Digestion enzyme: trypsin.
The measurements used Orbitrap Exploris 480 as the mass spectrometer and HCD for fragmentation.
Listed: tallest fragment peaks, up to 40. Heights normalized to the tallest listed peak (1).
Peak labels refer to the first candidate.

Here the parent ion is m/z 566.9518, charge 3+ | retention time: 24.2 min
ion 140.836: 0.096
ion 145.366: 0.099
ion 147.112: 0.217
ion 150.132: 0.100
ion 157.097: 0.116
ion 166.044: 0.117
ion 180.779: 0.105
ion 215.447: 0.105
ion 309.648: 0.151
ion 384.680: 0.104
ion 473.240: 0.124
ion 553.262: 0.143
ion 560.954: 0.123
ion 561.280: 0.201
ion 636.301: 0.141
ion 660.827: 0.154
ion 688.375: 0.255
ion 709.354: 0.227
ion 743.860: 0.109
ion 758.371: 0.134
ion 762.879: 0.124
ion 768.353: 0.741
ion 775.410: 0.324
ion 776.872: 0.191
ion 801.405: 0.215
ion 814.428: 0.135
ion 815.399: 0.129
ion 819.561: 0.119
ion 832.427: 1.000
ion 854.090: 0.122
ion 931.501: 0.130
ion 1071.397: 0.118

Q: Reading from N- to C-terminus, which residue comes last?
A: Lysine (K)

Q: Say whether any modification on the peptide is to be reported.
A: No reportable modification.

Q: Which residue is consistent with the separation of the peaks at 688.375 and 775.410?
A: The gap comes to 87.035. The residue that fits is serine (S), residue mass 87.032.

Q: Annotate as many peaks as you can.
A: 147.112 y1, 688.375 y7, 775.410 y8, 832.427 y9, 931.501 y10, 660.827 y14^2, 709.354 y15^2, 473.240 y15^3, 801.405 y17^2, 553.262 b6, 768.353 b8, 776.872 b17^2, 157.097 y3-H2O^2, 758.371 y8-NH3, 814.428 y9-H2O, 815.399 y9-NH3, 743.860 y16-H2O^2, 636.301 b7-H2O, 560.954 parent-H2O^3, 561.280 parent-NH3^3

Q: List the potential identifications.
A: PPSPSSTNVGSGGRSPSK (confidence 0.99)